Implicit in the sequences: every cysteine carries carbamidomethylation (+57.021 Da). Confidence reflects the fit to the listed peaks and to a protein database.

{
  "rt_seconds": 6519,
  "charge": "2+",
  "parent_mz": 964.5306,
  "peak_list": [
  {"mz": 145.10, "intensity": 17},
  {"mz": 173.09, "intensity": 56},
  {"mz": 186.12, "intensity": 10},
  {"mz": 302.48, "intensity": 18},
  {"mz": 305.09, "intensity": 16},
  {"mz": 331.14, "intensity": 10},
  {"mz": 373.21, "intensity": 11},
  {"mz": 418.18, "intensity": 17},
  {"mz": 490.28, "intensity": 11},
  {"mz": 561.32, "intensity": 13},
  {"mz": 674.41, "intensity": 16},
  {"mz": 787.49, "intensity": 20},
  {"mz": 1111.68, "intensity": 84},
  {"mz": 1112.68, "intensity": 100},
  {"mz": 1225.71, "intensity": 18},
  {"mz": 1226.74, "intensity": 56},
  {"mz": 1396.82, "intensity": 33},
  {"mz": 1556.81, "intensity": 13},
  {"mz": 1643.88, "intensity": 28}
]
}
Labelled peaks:
mz,ion
145.10,a2+
173.09,b2+
305.09,internal SCG
331.14,internal CGI
373.21,b4+
418.18,internal ISCG
490.28,y4+
561.32,y5+
674.41,y6+
787.49,y7+
1111.68,y10+
1112.68,y10+ 13C
1225.71,y11+
Likeliest peptide: TAISCGINPQVILATLEK
Confidence: fairly high
Chemical formula: C84H146N22O27S | Theoretical neutral mass: 1927.0448 Da | Explained intensity: 71% | Bond coverage: 8 of 17 | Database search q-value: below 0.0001

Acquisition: Organism of origin: Microbacterium sp. The sample: strain: HG3. Digested with trypsin. The experiment used Q Exactive HF as its mass spectrometer.